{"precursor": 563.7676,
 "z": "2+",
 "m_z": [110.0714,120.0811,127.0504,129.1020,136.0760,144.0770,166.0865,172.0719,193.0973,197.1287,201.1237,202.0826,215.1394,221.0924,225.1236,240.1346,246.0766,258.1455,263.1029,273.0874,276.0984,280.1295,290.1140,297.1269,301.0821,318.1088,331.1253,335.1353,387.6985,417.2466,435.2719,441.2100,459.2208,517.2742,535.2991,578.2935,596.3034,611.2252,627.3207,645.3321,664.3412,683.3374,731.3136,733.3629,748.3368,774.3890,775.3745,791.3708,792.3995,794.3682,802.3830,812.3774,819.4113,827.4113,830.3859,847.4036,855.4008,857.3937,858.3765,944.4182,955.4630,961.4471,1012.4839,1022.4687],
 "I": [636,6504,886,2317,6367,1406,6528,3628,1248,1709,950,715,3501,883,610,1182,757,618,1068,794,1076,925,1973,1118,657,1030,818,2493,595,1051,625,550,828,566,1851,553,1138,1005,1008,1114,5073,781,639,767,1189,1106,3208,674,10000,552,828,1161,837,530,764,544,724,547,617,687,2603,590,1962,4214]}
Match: NGYQERVNF 0.99
Elemental formula: C49H71N15O16
Bonds covered: 8 of 8
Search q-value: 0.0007
Protein: ATP synthase F(0) complex subunit B2, mitochondrial (asb-2, Q19126)
Location: 179-187
Species: Caenorhabditis elegans
Precursor neutral mass: 1125.521 Da
Order taken from the database: none
What each peak is: immonium F at 120.0811 | immonium Y at 136.0760 | a2+ at 144.0770 | y1+ at 166.0865 | b2+ at 172.0719 | internal GY-CO at 193.0973 | internal GY at 221.0924 | y2-NH3+ at 263.1029 | y2+ at 280.1295 | b3-NH3+ at 318.1088 | b3+ at 335.1353 | y6-H2O++ at 387.6985 | y4+ at 535.2991 | y5+ at 664.3412 | b6-NH3+ at 731.3136 | b6+ at 748.3368 | y6-H2O+ at 774.3890 | y6-NH3+ at 775.3745 | y6+ at 792.3995 | a7+ at 819.4113 | b7-NH3+ at 830.3859 | b7+ at 847.4036 | b8-NH3+ at 944.4182 | y7+ at 955.4630 | b8+ at 961.4471 | y8+ at 1012.4839

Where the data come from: Sample: Caenorhabditis elegans. Proteolysis was carried out with chymotrypsin.